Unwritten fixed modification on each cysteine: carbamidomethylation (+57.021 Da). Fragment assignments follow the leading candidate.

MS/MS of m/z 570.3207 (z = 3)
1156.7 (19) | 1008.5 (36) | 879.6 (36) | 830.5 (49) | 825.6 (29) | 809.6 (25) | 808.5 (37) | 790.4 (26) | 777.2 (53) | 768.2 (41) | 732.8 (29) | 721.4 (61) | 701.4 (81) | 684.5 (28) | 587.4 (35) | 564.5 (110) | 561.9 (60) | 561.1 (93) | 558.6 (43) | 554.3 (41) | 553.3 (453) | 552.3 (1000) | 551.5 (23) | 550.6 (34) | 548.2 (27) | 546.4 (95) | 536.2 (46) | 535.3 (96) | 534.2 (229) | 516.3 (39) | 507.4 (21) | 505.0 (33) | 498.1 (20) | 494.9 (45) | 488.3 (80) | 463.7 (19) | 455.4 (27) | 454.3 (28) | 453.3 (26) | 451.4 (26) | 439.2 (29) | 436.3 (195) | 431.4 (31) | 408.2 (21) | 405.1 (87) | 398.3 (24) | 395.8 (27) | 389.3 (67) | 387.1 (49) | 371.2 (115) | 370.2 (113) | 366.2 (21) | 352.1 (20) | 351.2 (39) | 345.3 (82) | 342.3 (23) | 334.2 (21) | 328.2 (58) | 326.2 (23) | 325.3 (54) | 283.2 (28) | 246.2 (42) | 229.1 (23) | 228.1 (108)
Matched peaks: 246.2 [y2 +AR], 488.3 [y4 +NK], 587.4 [y5 +V], 701.4 [y6 +N], 351.2 [y6^2], 830.5 [y7 +E], 494.9 [y9^2 +SA], 1156.7 [y11 +PA], 454.3 [b4], 721.4 [b7 +VPA], 808.5 [b8 +S], 405.1 [b8^2], 879.6 [b9 +A], 1008.5 [b10 +E], 436.3 [b4-H2O], 790.4 [b8-H2O], 564.5 [p-H2O^3], 809.6 [b8 isotope]
Match: RPSLVPASAENVNKAR (confidence 0.99)
PTMs: none; Error: +1.3 ppm; Matched intensity: 22%; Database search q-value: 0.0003; From protein: Inter-alpha-trypsin inhibitor heavy chain H4 (ITIH4, Q14624); Protein positions: 323-338; Species: Homo sapiens; Observed mass: 1707.940 Da; Cleavage: one end was not made by the enzyme; Order not shown by the fragments: R1-L4, P6-A7, N13-K14, A15-R16

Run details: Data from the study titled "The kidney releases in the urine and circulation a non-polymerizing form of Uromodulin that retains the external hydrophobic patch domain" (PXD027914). Origin (species): Homo sapiens. Conditions of this sample: method: Orbitrap Fusion Lumos, chymotrypsin digest, CID. Proteolysis: chymotrypsin. MS2 fragmentation method: CID. Fragment masses are of low resolution, good to about 0.5 m/z.